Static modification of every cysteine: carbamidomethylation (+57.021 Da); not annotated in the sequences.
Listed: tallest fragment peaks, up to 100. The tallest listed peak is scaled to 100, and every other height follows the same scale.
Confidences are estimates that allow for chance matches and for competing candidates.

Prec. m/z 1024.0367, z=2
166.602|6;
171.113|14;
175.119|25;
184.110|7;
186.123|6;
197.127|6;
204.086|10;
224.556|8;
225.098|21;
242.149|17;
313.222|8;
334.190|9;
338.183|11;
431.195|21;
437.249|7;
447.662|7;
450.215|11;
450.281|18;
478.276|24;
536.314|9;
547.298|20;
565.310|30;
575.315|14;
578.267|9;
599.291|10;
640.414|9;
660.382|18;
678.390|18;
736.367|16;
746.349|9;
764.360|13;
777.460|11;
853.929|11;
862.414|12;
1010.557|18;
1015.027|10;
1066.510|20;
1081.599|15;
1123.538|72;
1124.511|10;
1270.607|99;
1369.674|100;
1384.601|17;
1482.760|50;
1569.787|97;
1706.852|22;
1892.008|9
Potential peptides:
1) IGAVHSIVFGGFSAESLAER [very high]
PTMs: none
Monoisotopic mass: 2046.0534 Da
Bonds covered: 11 of 19
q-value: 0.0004
Measured neutral mass: 2046.059 Da
Stretches of unproven order: I1-G2, G11-E15, S16-E19
Peak identities: 171.113 b_2, 175.119 y_1, 225.098 internal HS, 242.149 b_3, 338.183 internal HSI, 437.249 internal VHSI, 450.281 a_5, 478.276 b_5, 547.298 b_6-H2O, 565.310 b_6, 575.315 y_5, 660.382 b_7-H2O, 678.390 b_7, 777.460 b_8, 853.929 y_16²⁺, 1015.027 p-H2O²⁺, 1066.510 y_10, 1123.538 y_11, 1270.607 y_12, 1369.674 y_13, 1482.760 y_14, 1569.787 y_15, 1706.852 y_16

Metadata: The sample: organism: Dichocoenia stokesii; material: coral nubbin (tissue with skeleton). Enzyme: trypsin. Instrument used: Orbitrap Fusion Lumos.